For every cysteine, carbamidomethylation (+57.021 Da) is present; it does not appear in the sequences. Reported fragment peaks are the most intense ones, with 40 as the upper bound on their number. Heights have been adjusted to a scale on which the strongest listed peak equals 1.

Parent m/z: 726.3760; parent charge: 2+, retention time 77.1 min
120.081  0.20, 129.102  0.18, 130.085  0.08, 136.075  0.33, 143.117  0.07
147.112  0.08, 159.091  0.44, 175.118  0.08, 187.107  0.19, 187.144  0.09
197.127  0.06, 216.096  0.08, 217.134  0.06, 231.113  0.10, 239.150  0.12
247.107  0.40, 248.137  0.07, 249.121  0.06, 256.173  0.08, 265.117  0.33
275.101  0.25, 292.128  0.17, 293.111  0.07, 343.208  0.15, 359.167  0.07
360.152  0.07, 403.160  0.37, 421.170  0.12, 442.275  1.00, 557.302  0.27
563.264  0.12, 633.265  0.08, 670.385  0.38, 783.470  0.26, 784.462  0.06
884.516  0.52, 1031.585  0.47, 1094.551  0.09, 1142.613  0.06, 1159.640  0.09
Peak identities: [(120.081, "imm. F"), (136.075, "imm. Y"), (187.107, "y2"), (231.113, "FT-18 internal"), (249.121, "FT internal"), (265.117, "a2"), (275.101, "b2-18"), (292.128, "YQ internal"), (293.111, "b2"), (343.208, "y3"), (403.160, "b3-18"), (421.170, "b3"), (442.275, "y4"), (557.302, "y5"), (670.385, "y6"), (783.470, "y7"), (884.516, "y8"), (1031.585, "y9"), (1142.613, "y10-17"), (1159.640, "y10")]
Call: EYQFTILDVRPA 99%
Modified residues: none
Elemental formula: C67H102N16O20
Calculated monoisotopic mass: 1450.7456 Da
Mass error: -5.6 ppm
Intensity explained: 69%
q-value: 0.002
Organism: Mus musculus
Precursor neutral mass: 1450.737 Da

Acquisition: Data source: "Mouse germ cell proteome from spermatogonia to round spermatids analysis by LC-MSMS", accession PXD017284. Source species: Mus musculus. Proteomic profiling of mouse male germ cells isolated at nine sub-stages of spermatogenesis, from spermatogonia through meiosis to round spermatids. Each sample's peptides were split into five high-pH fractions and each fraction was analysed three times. The peptides come from proteins digested with trypsin. The measurements used Q Exactive HF as the mass spectrometer and HCD for fragmentation.